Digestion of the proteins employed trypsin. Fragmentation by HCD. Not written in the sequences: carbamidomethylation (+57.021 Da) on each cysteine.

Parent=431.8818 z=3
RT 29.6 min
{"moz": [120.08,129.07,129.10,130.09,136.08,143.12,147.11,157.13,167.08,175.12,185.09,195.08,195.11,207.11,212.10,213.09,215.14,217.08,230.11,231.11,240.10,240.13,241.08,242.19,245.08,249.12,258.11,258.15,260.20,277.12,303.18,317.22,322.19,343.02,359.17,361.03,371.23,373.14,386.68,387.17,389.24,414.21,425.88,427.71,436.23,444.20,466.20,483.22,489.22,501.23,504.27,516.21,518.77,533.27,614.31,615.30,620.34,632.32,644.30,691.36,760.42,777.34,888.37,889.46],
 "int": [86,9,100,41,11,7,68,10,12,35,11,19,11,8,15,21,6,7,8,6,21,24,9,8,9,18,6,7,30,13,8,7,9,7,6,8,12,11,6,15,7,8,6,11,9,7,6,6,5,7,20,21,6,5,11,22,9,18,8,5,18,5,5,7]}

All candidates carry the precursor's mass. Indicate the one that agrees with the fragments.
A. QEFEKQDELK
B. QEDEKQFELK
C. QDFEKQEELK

QEFEKQDELK, labeled A.

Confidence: secure
Labelled peaks:
  120.08 Imm-F
  129.10 y1-H2O+
  130.09 y1-NH3+
  147.11 y1+
  217.08 internal-DE-CO
  230.11 a2+
  240.10 b2-H2O+
  240.13 internal-EK-H2O
  241.08 b2-NH3+
  242.19 y2-H2O+
  245.08 internal-DE
  249.12 internal-EF-CO
  258.11 b2+
  258.15 internal-EK
  260.20 y2+
  277.12 internal-EF
  371.23 y3-H2O+
  373.14 internal-QDE
  386.68 b6-H2O++
  387.17 b3-H2O+
  389.24 y3+
  425.88 precursor-H2O+++
  436.23 y7-H2O++
  444.20 b7-H2O++
  501.23 internal-EKQD
  504.27 y4+
  516.21 b4-H2O+
  518.77 y8++
  533.27 internal-FEKQ
  614.31 y5-H2O+
  615.30 y5-NH3+
  632.32 y5+
  644.30 b5-H2O+
  760.42 y6+
  888.37 b7-NH3+
  889.46 y7+